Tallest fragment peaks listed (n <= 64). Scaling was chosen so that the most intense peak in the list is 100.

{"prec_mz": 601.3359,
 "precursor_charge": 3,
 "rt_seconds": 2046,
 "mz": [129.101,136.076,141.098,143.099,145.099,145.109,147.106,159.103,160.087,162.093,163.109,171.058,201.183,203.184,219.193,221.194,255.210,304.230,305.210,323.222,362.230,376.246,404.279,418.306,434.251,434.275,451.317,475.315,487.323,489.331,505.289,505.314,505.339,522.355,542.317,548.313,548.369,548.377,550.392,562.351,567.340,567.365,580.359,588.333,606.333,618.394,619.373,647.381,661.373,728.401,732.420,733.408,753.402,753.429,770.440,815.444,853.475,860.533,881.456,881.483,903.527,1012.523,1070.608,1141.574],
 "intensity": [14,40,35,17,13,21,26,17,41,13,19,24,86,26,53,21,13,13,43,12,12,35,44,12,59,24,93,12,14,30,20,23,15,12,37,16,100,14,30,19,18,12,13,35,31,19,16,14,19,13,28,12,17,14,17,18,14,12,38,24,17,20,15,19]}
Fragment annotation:
451.317 → y1
548.369 → y2
434.251 → b1
505.289 → b2
606.333 → b3
753.402 → b4
881.456 → b5
1012.523 → b6
903.527 → y5-H2O
588.333 → b3-H2O
305.210 → tag ion
Peptide: (itraq8)-EATFQMELPK(itraq8) (prob. 0.99)
Calculated monoisotopic mass: 1800.9905 Da | Precursor mass error: -2.6 ppm | Cleavages seen: 8 of 9 | Precursor neutral mass: 1800.986 Da | Residues the ladder does not order: E7-L8

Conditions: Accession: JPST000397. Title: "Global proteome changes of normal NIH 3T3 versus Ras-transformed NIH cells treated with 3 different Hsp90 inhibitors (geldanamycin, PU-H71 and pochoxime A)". The material is from Mus musculus. Experimental condition: material: cultured fibroblast cells; time: 24 h treatment; medium: DMEM with 10% fetal bovine serum; mixed in run: normal NIH-3T3 and Ras-transformed NIH-3T3 cells treated with vehicle (DMSO), geldanamycin, PU-H71 or pochoxime A. The protein sample was treated with trypsin for digestion. The instrument used was TripleTOF 5600.